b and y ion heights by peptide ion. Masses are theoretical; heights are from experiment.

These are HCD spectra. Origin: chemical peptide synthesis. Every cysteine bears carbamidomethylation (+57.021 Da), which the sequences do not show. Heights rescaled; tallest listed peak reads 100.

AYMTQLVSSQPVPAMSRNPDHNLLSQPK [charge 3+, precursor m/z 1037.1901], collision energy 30
147.113	8 y1
235.108	69 b2
244.166	48 y2
366.148	23 b3
372.224	6 y3
459.256	38 y4
467.196	31 b4
572.340	10 y5
595.254	27 b5
685.424	6 y6
708.339	44 b6
799.467	8 y7
807.407	17 b7
894.439	15 b8
902.960	77 y16++
936.526	44 y8
1001.020	98 y18++
1065.050	8 y19++
1108.566	35 y20++
1148.606	8 y10
1152.082	100 y21++
1201.616	69 y22++
1258.158	31 y23++

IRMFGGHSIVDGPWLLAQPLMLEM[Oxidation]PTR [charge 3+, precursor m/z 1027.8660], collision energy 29
175.119	20 y1
201.120	5 b3++
373.219	10 y3
443.721	15 b8++
520.255	15 y4
552.283	15 y9++
607.311	25 b11++
635.822	20 b12++
649.297	15 y5
684.348	35 b13++
762.381	15 y6
777.388	80 b14++
799.403	15 b7
833.930	100 b15++
886.435	10 b8
890.472	50 b16++
893.422	15 y7
906.481	10 y15++
934.992	10 y16++
990.020	25 b18++
999.519	20 b9
1006.506	15 y8
1095.088	5 b20++
1098.588	20 b10
1103.559	100 y9
1213.615	45 b11
1217.150	5 b22++
1231.617	30 y10
1270.636	15 b12
1302.654	35 y11
1415.739	15 y12
1779.936	5 b16

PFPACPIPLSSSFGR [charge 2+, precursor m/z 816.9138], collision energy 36
175.119	4 y1
245.128	23 b2
342.181	4 b3
413.218	4 b4
425.725	5 y8++
466.241	2 y4
553.273	3 y5
573.249	2 b5
610.808	4 y11++
640.305	7 y6
694.853	2 y13++
753.389	4 y7
850.442	91 y8
963.526	8 y9
1060.579	100 y10
1220.609	18 y11
1291.646	12 y12
1388.699	18 y13

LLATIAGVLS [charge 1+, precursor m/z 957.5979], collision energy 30
219.134	15 y2
227.175	56 b2
298.213	45 b3
399.260	100 b4
446.261	7 y5
512.344	31 b5
559.345	5 y6
583.381	13 b6
640.403	33 b7
660.393	2 y7
739.471	20 b8
852.555	4 b9

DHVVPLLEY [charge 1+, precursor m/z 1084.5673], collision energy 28
253.093	30 b2
311.124	2 y2
352.162	100 b3
424.208	7 y3
451.230	90 b4
537.292	1 y4
548.283	5 b5
634.345	90 y5
661.367	14 b6
733.413	18 y6
774.451	18 b7
903.493	18 b8
969.540	2 y8

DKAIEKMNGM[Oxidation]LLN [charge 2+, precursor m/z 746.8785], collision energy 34
133.061	86 y1
244.129	100 b2
246.145	63 y2
315.166	100 b3
359.229	5 y3
428.250	52 b4
557.293	33 b5
567.768	25 b10++
624.310	20 b11++
677.329	3 y6
685.388	13 b6
816.428	9 b7
930.471	9 b8
936.464	6 y8
987.493	8 b9
1065.507	8 y9
1134.528	9 b10
1178.591	3 y10
1247.612	5 b11
1249.628	6 y11

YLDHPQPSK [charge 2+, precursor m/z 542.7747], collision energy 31
147.113	18 y1
234.145	13 y2
277.155	18 b2
331.198	80 y3
347.188	15 y6++
377.680	4 b6++
392.182	13 b3
404.701	24 y7++
426.206	1 b7++
459.256	4 y4
461.243	26 y8++
469.722	1 b8++
529.241	35 b4
556.309	100 y5
626.293	5 b5
693.368	30 y6
754.352	45 b6
808.395	74 y7
851.405	2 b7
921.479	17 y8
938.437	10 b8

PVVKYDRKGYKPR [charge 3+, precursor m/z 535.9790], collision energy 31
175.119	3 y1
197.128	29 b2
272.172	1 y2
296.197	7 b3
429.745	1 b7++
452.777	12 y7++
493.793	1 b8++
510.291	4 y8++
591.823	22 y9++
620.352	2 y5
655.870	39 y10++
702.382	2 b6
705.404	100 y11++
748.446	2 y6
754.938	25 y12++

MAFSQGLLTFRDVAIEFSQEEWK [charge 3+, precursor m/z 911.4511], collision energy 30
147.113	15 y1
203.085	64 b2
333.192	51 y2
350.153	32 b3
437.185	5 b4
462.235	8 y3
591.277	9 y4
719.336	5 y5
806.368	29 y6
892.436	9 y14++
942.960	46 y15++
953.436	40 y7
999.502	46 y16++
1056.044	10 y17++
1082.479	35 y8
1084.555	100 y18++
1148.584	29 y19++
1192.100	55 y20++
1195.563	18 y9
1265.634	39 y21++
1266.600	40 y10
1301.153	9 y22++

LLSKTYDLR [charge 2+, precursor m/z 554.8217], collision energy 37
175.119	59 y1
227.175	23 b2
288.203	58 y2
398.222	4 y6++
403.230	5 y3
441.738	11 y7++
498.280	10 y8++
566.293	24 y4
667.341	76 y5
795.436	19 y6
821.440	5 b7
882.468	100 y7
995.552	8 y8

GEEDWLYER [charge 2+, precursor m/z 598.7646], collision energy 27
175.119	19 y1
187.071	85 b2
304.162	27 y2
316.114	13 b3
383.698	5 y5++
431.141	15 b4
441.211	1 y6++
467.225	100 y3
505.733	3 y7++
580.309	88 y4
617.220	14 b5
730.304	7 b6
766.388	72 y5
881.415	81 y6
1010.458	77 y7

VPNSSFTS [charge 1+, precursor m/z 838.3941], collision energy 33
197.128	36 b2
207.098	10 y2
311.171	39 b3
398.203	43 b4
485.235	26 b5
632.304	25 b6
733.352	19 b7
739.326	100 y7

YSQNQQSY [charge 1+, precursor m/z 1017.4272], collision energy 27
182.081	5 y1
251.103	5 b2
269.113	14 y2
379.161	31 b3
397.172	19 y3
493.204	46 b4
525.230	17 y4
621.263	100 b5
639.273	23 y5
749.321	63 b6
767.332	12 y6
836.353	23 b7
854.364	6 y7

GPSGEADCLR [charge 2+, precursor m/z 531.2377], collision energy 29
155.081	38 b2
175.119	8 y1
242.114	21 b3
288.203	3 y2
299.135	6 b4
382.174	2 y6++
428.178	7 b5
448.234	18 y3
454.201	2 y8++
499.215	2 b6
502.727	33 y9++
563.261	24 y4
614.242	1 b7
634.298	64 y5
763.340	24 y6
820.362	79 y7
907.394	100 y8